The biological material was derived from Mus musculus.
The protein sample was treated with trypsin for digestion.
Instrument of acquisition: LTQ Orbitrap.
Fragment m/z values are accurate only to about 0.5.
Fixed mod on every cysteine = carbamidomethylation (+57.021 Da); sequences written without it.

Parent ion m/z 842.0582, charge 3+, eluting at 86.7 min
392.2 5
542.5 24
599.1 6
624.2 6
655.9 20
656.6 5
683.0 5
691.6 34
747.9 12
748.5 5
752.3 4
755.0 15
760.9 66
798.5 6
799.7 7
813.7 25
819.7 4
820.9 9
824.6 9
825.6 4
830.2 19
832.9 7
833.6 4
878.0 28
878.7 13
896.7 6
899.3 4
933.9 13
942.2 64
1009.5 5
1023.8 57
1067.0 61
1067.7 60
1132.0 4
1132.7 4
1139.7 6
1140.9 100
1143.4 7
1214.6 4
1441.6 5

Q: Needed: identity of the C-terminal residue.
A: Arginine (R).

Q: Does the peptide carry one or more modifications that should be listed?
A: Yes, the peptide is modified: a heavy SILAC label on R21.

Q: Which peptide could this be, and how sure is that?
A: DEFSYQEMIANLPLCSHPNPR[+6.0201]
Confidence: 99%

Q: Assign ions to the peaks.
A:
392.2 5 none
542.5 24 y9++
599.1 6 none
624.2 6 b5-H2O
655.9 20 y11++ or b11-H2O++
656.6 5 none
683.0 5 none
691.6 34 y12++
747.9 12 y13++
748.5 5 none
752.3 4 b6-H2O
755.0 15 y19-H2O+++
760.9 66 y19+++ or b13-H2O++
798.5 6 none
799.7 7 none
813.7 25 y14++
819.7 4 none
820.9 9 none
824.6 9 none
825.6 4 none
830.2 19 none
832.9 7 none
833.6 4 none
878.0 28 y15++
878.7 13 none
896.7 6 none
899.3 4 b7
933.9 13 none
942.2 64 y16++
1009.5 5 b17-H2O++
1023.8 57 y17++
1067.0 61 b18++ or y18++
1067.7 60 none
1132.0 4 none
1132.7 4 none
1139.7 6 none
1140.9 100 y19++
1143.4 7 b9
1214.6 4 b10
1441.6 5 b12